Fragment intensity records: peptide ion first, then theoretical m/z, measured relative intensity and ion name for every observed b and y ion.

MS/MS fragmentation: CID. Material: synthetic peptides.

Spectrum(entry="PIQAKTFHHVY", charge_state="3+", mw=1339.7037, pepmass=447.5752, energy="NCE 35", Mz=[182.081, 211.144, 278.137, 281.150, 320.195, 339.203, 351.672, 393.729, 402.195, 410.240, 418.208, 462.259, 466.243, 501.761, 530.788, 538.335, 555.267, 565.791, 580.322, 622.333, 702.336, 803.383, 923.510], RelativeIntensity=[0.390, 0.210, 0.020, 0.170, 0.020, 0.150, 0.020, 0.300, 0.160, 0.080, 0.090, 0.070, 0.170, 0.100, 0.690, 0.130, 0.150, 1.000, 0.610, 0.530, 0.060, 0.040, 0.010], annotation=["y1", "b2", "y4^2", "y2", "b6^2", "b3", "y5^2", "b7^2", "y6^2", "b4", "y3", "b8^2", "y7^2", "y8^2", "b9^2", "b5", "y4", "y9^2", "b10^2", "y10^2", "y5", "y6", "b8"])

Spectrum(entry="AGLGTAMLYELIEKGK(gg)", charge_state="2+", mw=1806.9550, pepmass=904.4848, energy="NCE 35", Mz=[261.156, 299.171, 318.177, 400.219, 446.272, 471.256, 547.298, 575.315, 602.297, 603.840, 669.360, 688.399, 704.879, 715.381, 745.900, 755.403, 774.411, 783.913, 801.483, 840.455, 868.966, 878.444, 930.525, 1007.487, 1093.589, 1120.571, 1206.673, 1233.655, 1337.713, 1362.697, 1408.750, 1490.792, 1509.798, 1547.814, 1566.820, 1679.904], RelativeIntensity=[0.030, 0.040, 0.320, 0.080, 0.450, 0.070, 0.080, 0.450, 0.170, 0.090, 0.110, 0.680, 0.170, 0.250, 0.100, 0.190, 0.340, 0.350, 0.560, 0.730, 0.150, 0.240, 0.440, 0.300, 1.000, 0.330, 0.460, 0.250, 0.380, 0.230, 0.190, 0.240, 0.030, 0.230, 0.030, 0.010], annotation=["y1", "b4", "y2", "b5", "y3", "b6", "y8^2", "y4", "b7", "y9^2", "y10^2", "y5", "y11^2", "b8", "b14^2", "y12^2", "b15^2", "y13^2", "y6", "y14^2", "y15^2", "b9", "y7", "b10", "y8", "b11", "y9", "b12", "y10", "b13", "y11", "b14", "y12", "b15", "y13", "y14"])

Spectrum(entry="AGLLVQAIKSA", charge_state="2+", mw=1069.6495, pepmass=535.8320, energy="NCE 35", Mz=[177.087, 242.150, 309.184, 355.234, 415.261, 418.266, 454.302, 471.803, 489.303, 491.308, 500.314, 582.361, 617.362, 653.398, 716.430, 766.482, 829.514, 894.577, 981.609], RelativeIntensity=[0.053, 0.132, 0.026, 0.132, 0.105, 0.053, 0.342, 0.105, 0.211, 1.000, 0.737, 0.158, 0.395, 0.026, 0.395, 0.079, 0.105, 0.105, 0.053], annotation=["y2", "b3", "y6^2", "b4", "y8^2", "y4", "b5", "y9^2", "y5", "b10^2", "y10^2", "b6", "y6", "b7", "y7", "b8", "y8", "b9", "b10"])

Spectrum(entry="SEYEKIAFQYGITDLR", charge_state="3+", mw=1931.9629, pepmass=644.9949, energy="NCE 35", Mz=[217.082, 288.203, 309.184, 337.695, 380.145, 403.230, 411.206, 419.227, 483.256, 484.740, 504.278, 509.188, 548.769, 556.790, 592.309, 617.362, 630.301, 637.283, 658.812, 674.383, 712.898, 715.354, 750.367, 765.877, 777.420, 821.404, 823.391, 837.446, 858.951, 879.933, 923.473, 965.505, 968.472, 1096.531, 1259.594, 1316.616], RelativeIntensity=[0.090, 0.180, 0.010, 0.010, 0.020, 0.100, 0.030, 0.120, 0.080, 0.020, 0.390, 0.060, 0.280, 0.250, 0.040, 0.260, 0.390, 0.060, 0.120, 0.550, 0.050, 0.250, 0.050, 0.060, 0.120, 0.160, 0.120, 0.400, 1.000, 0.080, 0.060, 0.030, 0.100, 0.110, 0.010, 0.030], annotation=["b2", "y2", "y5^2", "y6^2", "b3", "y3", "b7^2", "y7^2", "y8^2", "b8^2", "y4", "b4", "b9^2", "y9^2", "y10^2", "y5", "b10^2", "b5", "b11^2", "y6", "y12^2", "b12^2", "b6", "b13^2", "y13^2", "b7", "b14^2", "y7", "y14^2", "b15^2", "y15^2", "y8", "b8", "b9", "b10", "b11"])

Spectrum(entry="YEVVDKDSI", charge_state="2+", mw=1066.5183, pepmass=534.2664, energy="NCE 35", Mz=[219.134, 293.113, 388.213, 392.182, 462.256, 468.719, 491.250, 577.283, 606.277, 676.351, 734.372, 775.420, 849.399, 904.462, 936.431], RelativeIntensity=[0.030, 0.800, 0.020, 0.320, 0.050, 0.080, 0.100, 0.300, 0.030, 0.570, 0.020, 1.000, 0.060, 0.030, 0.130], annotation=["y2", "b2", "y7^2", "b3", "y4", "b8^2", "b4", "y5", "b5", "y6", "b6", "y7", "b7", "y8", "b8"])

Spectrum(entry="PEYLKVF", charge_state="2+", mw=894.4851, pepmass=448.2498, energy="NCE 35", Mz=[166.086, 227.103, 253.670, 265.155, 316.176, 365.710, 390.166, 393.250, 399.723, 503.250, 506.334, 631.345, 669.397, 730.413, 798.440], RelativeIntensity=[0.242, 0.939, 0.030, 0.288, 0.076, 0.773, 0.273, 0.121, 0.015, 0.227, 0.167, 0.394, 1.000, 0.258, 0.212], annotation=["y1", "b2", "y4^2", "y2", "b5^2", "b6^2", "b3", "y3", "y6^2", "b4", "y4", "b5", "y5", "b6", "y6"])

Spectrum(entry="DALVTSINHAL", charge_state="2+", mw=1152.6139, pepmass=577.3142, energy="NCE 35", Mz=[187.071, 203.139, 300.155, 340.198, 399.224, 427.740, 454.241, 476.248, 484.282, 500.271, 511.767, 519.801, 567.325, 587.304, 654.357, 700.388, 755.405, 814.430, 854.473, 951.489, 967.557, 1022.527], RelativeIntensity=[0.060, 0.010, 0.390, 0.030, 0.370, 0.020, 0.200, 0.060, 0.140, 0.140, 0.260, 0.020, 0.140, 0.030, 0.270, 0.050, 1.000, 0.010, 0.400, 0.060, 0.050, 0.070], annotation=["b2", "y2", "b3", "y3", "b4", "y8^2", "y4", "b9^2", "y9^2", "b5", "b10^2", "y10^2", "y5", "b6", "y6", "b7", "y7", "b8", "y8", "b9", "y9", "b10"])

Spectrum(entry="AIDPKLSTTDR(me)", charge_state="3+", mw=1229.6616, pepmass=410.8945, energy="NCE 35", Mz=[185.128, 300.155, 353.690, 405.209, 417.738, 466.264, 506.257, 523.777, 580.320], RelativeIntensity=[0.110, 0.050, 0.120, 0.020, 0.010, 0.300, 0.040, 1.000, 0.020], annotation=["b2", "b3", "y6^2", "y3", "y7^2", "y8^2", "y4", "y9^2", "y10^2"])

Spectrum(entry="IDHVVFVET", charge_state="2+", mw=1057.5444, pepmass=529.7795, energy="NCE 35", Mz=[229.118, 233.126, 249.108, 348.177, 356.195, 366.177, 405.729, 415.724, 465.246, 470.250, 473.237, 495.245, 564.314, 594.313, 693.382, 711.382, 810.451, 830.441, 939.493, 945.468], RelativeIntensity=[0.060, 0.020, 0.210, 0.100, 0.020, 0.030, 0.030, 0.130, 0.090, 0.880, 0.040, 0.210, 0.310, 0.040, 0.040, 0.300, 1.000, 0.010, 0.780, 0.010], annotation=["b2", "b4^2", "y2", "y3", "b6^2", "b3", "b7^2", "y7^2", "b4", "b8^2", "y8^2", "y4", "b5", "y5", "y6", "b6", "b7", "y7", "b8", "y8"])

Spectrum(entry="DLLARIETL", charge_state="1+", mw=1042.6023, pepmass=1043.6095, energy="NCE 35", Mz=[342.202, 413.239, 569.341, 631.377, 682.425, 702.414, 811.467, 815.499, 912.515, 928.583], RelativeIntensity=[0.020, 0.020, 0.090, 0.020, 0.020, 0.020, 0.210, 0.080, 0.060, 1.000], annotation=["b3", "b4", "b5", "y5", "b6", "y6", "b7", "y7", "b8", "y8"])

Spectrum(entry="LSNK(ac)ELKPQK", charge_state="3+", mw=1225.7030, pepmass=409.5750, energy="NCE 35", Mz=[147.113, 201.123, 250.663, 307.205, 372.224, 456.779, 485.272, 500.319, 513.801, 540.806, 557.317, 613.403, 614.314, 727.398, 742.446], RelativeIntensity=[0.020, 0.050, 0.010, 0.140, 0.120, 0.040, 0.030, 0.110, 0.540, 0.020, 1.000, 0.010, 0.060, 0.010, 0.010], annotation=["y1", "b2", "y4^2", "y5^2", "y3", "y7^2", "b4", "y4", "y8^2", "b9^2", "y9^2", "y5", "b5", "b6", "y6"])

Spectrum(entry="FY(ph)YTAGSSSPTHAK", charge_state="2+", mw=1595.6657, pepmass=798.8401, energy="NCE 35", Mz=[355.209, 364.190, 391.105, 407.706, 436.217, 456.257, 471.736, 553.309, 554.169, 603.791, 640.341, 655.216, 690.269, 725.787, 726.253, 727.373, 783.275, 814.405, 870.307, 871.427, 942.464, 957.339, 1043.512, 1044.371, 1206.575, 1379.530, 1449.605, 1450.568], RelativeIntensity=[0.060, 0.030, 0.420, 0.010, 0.010, 0.030, 0.030, 0.490, 0.480, 0.160, 0.300, 0.230, 0.050, 0.170, 0.310, 0.480, 0.180, 0.240, 0.150, 1.000, 0.440, 0.050, 0.550, 0.150, 0.360, 0.110, 0.020, 0.110], annotation=["y3", "y7^2", "b2", "y8^2", "y9^2", "y4", "y10^2", "y5", "b3", "y12^2", "y6", "b4", "b12^2", "b13^2", "b5", "y7", "b6", "y8", "b7", "y9", "y10", "b8", "y11", "b9", "y12", "b12", "y13", "b13"])

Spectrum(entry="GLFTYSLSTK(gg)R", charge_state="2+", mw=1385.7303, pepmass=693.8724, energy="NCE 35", Mz=[318.181, 359.714, 403.230, 417.257, 419.229, 484.762, 518.305, 535.285, 582.292, 605.337, 608.820, 665.362, 669.324, 718.421, 782.408, 805.453, 869.440, 968.516, 970.488, 1069.564, 1212.626, 1216.632], RelativeIntensity=[0.070, 0.020, 0.020, 0.150, 0.110, 0.120, 0.250, 0.150, 0.090, 1.000, 0.520, 0.240, 0.170, 0.610, 0.090, 0.890, 0.060, 0.400, 0.020, 0.250, 0.050, 0.030], annotation=["b3", "y5^2", "y6^2", "y2", "b4", "y7^2", "y3", "y8^2", "b5", "y4", "y9^2", "y10^2", "b6", "y5", "b7", "y6", "b8", "y7", "b9", "y8", "b10", "y9"])

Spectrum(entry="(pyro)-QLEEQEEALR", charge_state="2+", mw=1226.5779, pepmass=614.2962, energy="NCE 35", Mz=[175.119, 225.123, 288.203, 354.166, 359.240, 373.196, 437.717, 483.209, 488.283, 502.238, 558.780, 617.325, 740.310, 745.384, 869.352, 874.427, 940.389, 1053.474], RelativeIntensity=[0.160, 0.090, 0.540, 0.280, 0.850, 0.050, 0.120, 0.470, 0.780, 0.330, 0.020, 0.020, 0.620, 0.700, 0.500, 0.330, 0.710, 1.000], annotation=["y1", "b2", "y2", "b3", "y3", "y6^2", "y7^2", "b4", "y4", "y8^2", "y9^2", "y5", "b6", "y6", "b7", "y7", "b8", "b9"])